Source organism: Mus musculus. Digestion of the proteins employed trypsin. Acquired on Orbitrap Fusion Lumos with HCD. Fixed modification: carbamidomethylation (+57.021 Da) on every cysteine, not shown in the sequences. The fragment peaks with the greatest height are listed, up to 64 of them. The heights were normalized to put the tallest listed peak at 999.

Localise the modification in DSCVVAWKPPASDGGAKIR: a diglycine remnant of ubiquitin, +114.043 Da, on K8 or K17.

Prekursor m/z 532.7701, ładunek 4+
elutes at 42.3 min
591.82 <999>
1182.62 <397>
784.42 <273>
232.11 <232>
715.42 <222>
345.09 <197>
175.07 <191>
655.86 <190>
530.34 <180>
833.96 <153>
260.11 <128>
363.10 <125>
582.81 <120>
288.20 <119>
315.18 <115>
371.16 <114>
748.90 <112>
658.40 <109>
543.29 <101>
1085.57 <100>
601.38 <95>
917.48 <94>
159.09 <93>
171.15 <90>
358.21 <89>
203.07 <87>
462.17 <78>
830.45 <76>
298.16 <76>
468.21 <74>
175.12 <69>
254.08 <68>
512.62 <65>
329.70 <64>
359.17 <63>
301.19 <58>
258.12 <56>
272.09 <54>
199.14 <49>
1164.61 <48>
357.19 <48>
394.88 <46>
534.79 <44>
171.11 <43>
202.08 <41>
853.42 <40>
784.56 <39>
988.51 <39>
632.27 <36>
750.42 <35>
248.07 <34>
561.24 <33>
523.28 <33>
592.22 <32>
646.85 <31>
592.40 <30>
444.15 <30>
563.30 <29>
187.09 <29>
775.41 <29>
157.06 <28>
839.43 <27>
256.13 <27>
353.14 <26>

K17 is the modified position, so the peptide reads DSCVVAWKPPASDGGAK(gg)IR. Fits K17, not K8: y11++ at 591.82, y6 at 715.42 and y11 at 1182.62.

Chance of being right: 99%
Assigned peaks:
m/z 175.12: y1
m/z 288.20: y2
m/z 530.34: y3
m/z 601.38: y4
m/z 301.19: y4++
m/z 658.40: y5
m/z 329.70: y5++
m/z 715.42: y6
m/z 358.21: y6++
m/z 830.45: y7
m/z 917.48: y8
m/z 988.51: y9
m/z 1085.57: y10
m/z 543.29: y10++
m/z 1182.62: y11
m/z 591.82: y11++
m/z 394.88: y11+++
m/z 655.86: y12++
m/z 748.90: y13++
m/z 784.42: y14++
m/z 523.28: y14+++
m/z 833.96: y15++
m/z 203.07: b2
m/z 363.10: b3
m/z 462.17: b4
m/z 561.24: b5
m/z 632.27: b6
m/z 1164.61: y11-H2O
m/z 582.81: y11-H2O++
m/z 646.85: y12-H2O++
m/z 775.41: y14-H2O++
m/z 345.09: b3-H2O
m/z 444.15: b4-H2O
m/z 175.07: a2
m/z 171.11: internal-VA
m/z 171.15: internal-VV-CO
m/z 199.14: internal-VV
m/z 232.11: internal-CV-CO
m/z 248.07: internal-SC
m/z 256.13: internal-PAS
m/z 258.12: internal-AW
m/z 260.11: internal-CV
m/z 315.18: internal-WK
m/z 357.19: internal-VAW
m/z 359.17: internal-CVV
m/z 371.16: internal-PASD
m/z 468.21: internal-PPASD
m/z 159.09: imm W